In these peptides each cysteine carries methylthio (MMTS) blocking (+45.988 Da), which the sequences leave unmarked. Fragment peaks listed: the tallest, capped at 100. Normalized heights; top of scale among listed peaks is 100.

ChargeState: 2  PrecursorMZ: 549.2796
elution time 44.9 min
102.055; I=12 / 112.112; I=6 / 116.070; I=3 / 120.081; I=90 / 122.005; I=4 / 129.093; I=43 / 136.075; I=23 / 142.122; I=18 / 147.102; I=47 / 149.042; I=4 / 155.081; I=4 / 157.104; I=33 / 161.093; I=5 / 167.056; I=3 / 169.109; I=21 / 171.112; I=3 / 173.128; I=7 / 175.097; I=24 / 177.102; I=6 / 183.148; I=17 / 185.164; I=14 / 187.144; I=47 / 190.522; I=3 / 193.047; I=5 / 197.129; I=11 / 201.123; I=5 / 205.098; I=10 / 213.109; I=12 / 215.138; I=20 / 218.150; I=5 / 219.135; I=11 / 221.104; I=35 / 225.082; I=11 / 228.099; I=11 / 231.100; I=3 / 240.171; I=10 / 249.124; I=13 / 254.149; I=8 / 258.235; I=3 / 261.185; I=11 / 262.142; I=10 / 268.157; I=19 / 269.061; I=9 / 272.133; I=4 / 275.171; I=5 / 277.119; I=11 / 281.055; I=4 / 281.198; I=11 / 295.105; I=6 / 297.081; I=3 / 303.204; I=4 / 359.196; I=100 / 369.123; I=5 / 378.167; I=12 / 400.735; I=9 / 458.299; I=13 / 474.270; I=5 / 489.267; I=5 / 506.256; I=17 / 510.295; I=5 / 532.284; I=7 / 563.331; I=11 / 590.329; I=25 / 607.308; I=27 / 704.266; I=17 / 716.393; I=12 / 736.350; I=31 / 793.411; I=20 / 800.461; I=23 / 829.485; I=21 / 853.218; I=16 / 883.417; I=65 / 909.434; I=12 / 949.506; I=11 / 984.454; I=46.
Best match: ITFETFPDK, 0.99
Formula: C52H76N10O16; Monoisotopic mass: 1096.5441 Da; Precursor mass error: +0.5 ppm; Explained intensity: 40%; Bonds covered: 7 of 8; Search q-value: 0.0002; Protein: Alpha-1,4 glucan phosphorylase (PYGL, A0AAD8CXU4); Protein positions: 320-328; Measured neutral mass: 1096.545 Da; Order not shown by the fragments: D8-K9
Peak identities:
  262.142 y2
  359.196 y3
  506.256 y4
  607.308 y5
  736.350 y6
  883.417 y7
  984.454 y8
  215.138 b2
  197.129 b2-H2O
  187.144 a2
  378.167 internal TFE
  102.055 E immonium
  120.081 F immonium

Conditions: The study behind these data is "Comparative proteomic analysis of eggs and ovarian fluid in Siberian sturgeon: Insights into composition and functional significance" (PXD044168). The sample was obtained from Acipenser baerii. Enzyme: trypsin. Which instrument? Orbitrap Exploris 480.